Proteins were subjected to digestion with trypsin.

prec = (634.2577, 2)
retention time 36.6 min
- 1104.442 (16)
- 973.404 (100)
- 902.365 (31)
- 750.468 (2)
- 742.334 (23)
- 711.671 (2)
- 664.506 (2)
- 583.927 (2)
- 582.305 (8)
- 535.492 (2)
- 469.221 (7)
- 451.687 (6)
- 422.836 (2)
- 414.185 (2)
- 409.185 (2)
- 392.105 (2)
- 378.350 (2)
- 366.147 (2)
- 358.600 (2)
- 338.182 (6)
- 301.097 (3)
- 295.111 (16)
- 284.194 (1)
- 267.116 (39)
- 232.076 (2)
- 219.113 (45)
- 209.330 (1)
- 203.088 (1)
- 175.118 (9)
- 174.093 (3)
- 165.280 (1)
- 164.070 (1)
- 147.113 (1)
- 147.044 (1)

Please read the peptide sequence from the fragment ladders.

The precursor's neutral mass is 1266.501 Da, given m/z 634.2577 and charge 2+.

The y series goes from the C-terminus, and its starting value is water plus a proton (19.018):
y1 175.118: +156.100 = R
y2 338.182: +163.064 = Y
y3 469.221: +131.039 = M
y4 582.305: +113.084 = L/I
y5 742.334: +160.029 = C(+57.02)
y6 902.365: +160.031 = C(+57.02)
y7 973.404: +71.039 = A
y8 1104.442: +131.038 = M
Final y -> MH+: 163.07 = Y

b series, read from the N-terminus, starting from a proton (1.007):
b2 295.111: +294.104 = a gap (could be F + M(+15.99), or M + Y, in either order)
b3 366.147: +71.036 = A

The sequence assigned to this spectrum is YMAC[+57.0215]C[+57.0215]LMYR, and its computed mass is 1266.502 Da. The steps do not tell L from I, so the letters chosen there are not shown by the ladders.

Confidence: 99%
Peaks accounted for:
  175.12 y1
  232.08 internal AC[+57.0215]
  267.12 a2
  295.11 b2
  338.18 y2
  366.15 b3
  392.11 internal AC[+57.0215]C[+57.0215]
  451.69 y6^2+
  469.22 y3
  582.31 y4
  742.33 y5
  902.37 y6
  973.40 y7
  1104.44 y8